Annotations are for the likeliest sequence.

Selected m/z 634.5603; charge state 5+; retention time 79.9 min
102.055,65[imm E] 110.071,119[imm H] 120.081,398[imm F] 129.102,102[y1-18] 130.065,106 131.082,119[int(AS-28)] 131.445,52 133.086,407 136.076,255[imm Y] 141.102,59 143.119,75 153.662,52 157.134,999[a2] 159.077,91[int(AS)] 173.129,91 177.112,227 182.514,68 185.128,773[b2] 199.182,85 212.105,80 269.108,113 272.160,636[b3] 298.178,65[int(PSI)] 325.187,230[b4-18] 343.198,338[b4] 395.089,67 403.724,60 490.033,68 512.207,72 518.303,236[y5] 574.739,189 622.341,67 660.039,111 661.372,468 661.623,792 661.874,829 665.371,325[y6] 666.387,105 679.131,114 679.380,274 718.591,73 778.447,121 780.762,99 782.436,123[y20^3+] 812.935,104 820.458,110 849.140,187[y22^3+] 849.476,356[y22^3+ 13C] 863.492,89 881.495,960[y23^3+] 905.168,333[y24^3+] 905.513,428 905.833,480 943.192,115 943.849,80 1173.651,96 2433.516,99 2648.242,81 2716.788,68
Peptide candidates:
1. LASALAPSIYEHEDIKKGILLQLFGGTRK (fairly confident, 90%)
Modified residues: none
Error: -1.7 ppm
Backbone bonds with an ion: 9 of 28
Protein match: DNA replication licensing factor MCM4 (MCM4, P33991)
Taxon: Homo sapiens

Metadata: Origin (species): Homo sapiens. The digest was prepared with trypsin. Fragmentation: HCD.